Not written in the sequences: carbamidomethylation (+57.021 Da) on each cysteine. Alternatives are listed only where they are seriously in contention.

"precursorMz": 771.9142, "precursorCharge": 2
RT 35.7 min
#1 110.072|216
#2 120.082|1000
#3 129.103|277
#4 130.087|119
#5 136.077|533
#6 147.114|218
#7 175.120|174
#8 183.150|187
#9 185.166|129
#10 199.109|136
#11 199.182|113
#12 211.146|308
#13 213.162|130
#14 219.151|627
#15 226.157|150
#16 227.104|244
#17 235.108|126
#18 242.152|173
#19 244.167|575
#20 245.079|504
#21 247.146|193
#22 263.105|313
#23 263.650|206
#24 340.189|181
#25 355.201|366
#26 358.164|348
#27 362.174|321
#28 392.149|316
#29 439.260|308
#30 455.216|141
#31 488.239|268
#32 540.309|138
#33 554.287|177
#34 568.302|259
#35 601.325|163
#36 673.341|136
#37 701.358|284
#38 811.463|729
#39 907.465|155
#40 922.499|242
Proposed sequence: VFDELQPLIDEPK
Chance of being right: 99%
Runners-up: none in contention
Mods: none
Precursor mass error: +10.4 ppm
Intensity explained: 77%
Bond coverage: 7 of 12
Protein match: Albumin (ALB, Q6WDN9)
Position in protein: 397-409
Organism: Cavia porcellus
Order not fixed by the main ion series: V1-F2, E4-Q6, P7-L8, D10-E11
Peak identities: 120.082 [imm(F)], 129.103 [y1-H2O], 130.087 [y1-NH3], 147.114 [y1], 183.150 [PL-CO internal], 199.109 [EP-CO internal], 211.146 [PL internal], 219.151 [a2], 226.157 [y2-H2O], 227.104 [EP internal], 235.108 [FD-CO internal], 242.152 [LQ internal], 244.167 [y2], 245.079 [DE internal], 247.146 [b2], 263.105 [FD internal], 355.201 [y3-H2O], 358.164 [DEL internal], 362.174 [b3], 392.149 [FDE internal], 439.260 [PLID internal], 455.216 [IDEP internal], 488.239 [y4], 568.302 [PLIDE internal], 601.325 [y5], 811.463 [y7], 922.499 [y8-NH3]

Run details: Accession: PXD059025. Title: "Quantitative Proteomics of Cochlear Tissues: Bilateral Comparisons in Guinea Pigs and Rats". Species in the dataset: Rattus norvegicus and Cavia porcellus. Experimental condition: run type: fraction series; material: cochlea (whole tissue); health: healthy; extract: SDS-PAGE in-gel trypsin digest; fraction: gel slice 4. The digesting enzyme was trypsin. The mass spectrometer used was Q Exactive, with HCD as the fragmentation method.